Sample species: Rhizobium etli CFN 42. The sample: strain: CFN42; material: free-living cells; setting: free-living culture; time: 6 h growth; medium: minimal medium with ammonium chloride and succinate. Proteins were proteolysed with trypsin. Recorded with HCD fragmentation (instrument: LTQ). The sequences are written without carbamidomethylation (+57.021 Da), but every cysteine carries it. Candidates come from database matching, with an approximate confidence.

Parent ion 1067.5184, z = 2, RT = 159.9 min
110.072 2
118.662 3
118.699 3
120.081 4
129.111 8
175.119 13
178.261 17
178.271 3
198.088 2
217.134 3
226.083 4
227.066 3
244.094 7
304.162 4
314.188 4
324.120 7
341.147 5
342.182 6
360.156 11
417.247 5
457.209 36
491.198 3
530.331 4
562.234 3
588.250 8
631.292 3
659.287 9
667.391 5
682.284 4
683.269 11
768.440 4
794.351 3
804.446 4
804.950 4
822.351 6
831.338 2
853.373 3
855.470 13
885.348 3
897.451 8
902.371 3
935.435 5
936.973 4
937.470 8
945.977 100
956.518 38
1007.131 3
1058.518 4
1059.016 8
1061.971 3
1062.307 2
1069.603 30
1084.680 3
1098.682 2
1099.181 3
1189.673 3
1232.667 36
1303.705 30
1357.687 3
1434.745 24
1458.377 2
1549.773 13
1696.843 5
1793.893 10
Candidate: QDPPFDMAYITSTHLLER
Reliability: confident, 99%
Formula: C95H144N24O30S | Monoisotopic mass: 2133.0201 Da | Mass error: +1.0 ppm | Bond coverage: 16 of 17 | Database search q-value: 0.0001 | Protein: Glutathione synthetase (gshB, Q2KDE2) | Position in protein: 90-107 | Species: Rhizobium etli | Precursor neutral mass: 2133.022 Da
Fragment assignments:
y1: 175.12
y2: 304.16
y3: 417.25
y4: 530.33
y5: 667.39
y6: 768.44
y7: 855.47
y8: 956.52
y9: 1069.60
y10: 1232.67
y11: 1303.71
y12: 1434.75
y13: 1549.77
y14: 1696.84
y15: 1793.89
y15++: 897.45
y16++: 945.98
b2: 244.09
b3: 341.15
b7: 831.34
b8: 902.37
y16-H2O++: 936.97
y16-NH3++: 937.47
b2-H2O: 226.08
b2-NH3: 227.07
b3-NH3: 324.12
b6-H2O: 682.28
b6-NH3: 683.27
b8-NH3: 885.35
b14-NH3++: 794.35
p-H2O++: 1058.52
p-NH3++: 1059.02
int. PPF: 342.18
int. PFD: 360.16
int. DPPF: 457.21
int. PFDM: 491.20
int. PFDMA: 562.23
int. PPFDM: 588.25
int. PPFDMA: 659.29
H immonium: 110.07
F immonium: 120.08